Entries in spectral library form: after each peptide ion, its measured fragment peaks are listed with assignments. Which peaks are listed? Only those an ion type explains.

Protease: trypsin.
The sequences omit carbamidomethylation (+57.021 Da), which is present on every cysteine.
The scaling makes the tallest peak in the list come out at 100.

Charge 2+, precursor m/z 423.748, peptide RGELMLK
130.089/25 <y1-NH3>
197.109/25 <b2-NH3>
326.152/44 <b3-NH3>
343.178/100 <b3>
456.264/81 <b4>
587.307/83 <b5>
672.391/38 <y6-H2O>
690.398/19 <y6>
700.392/32 <b6>
Chance of being right: 95%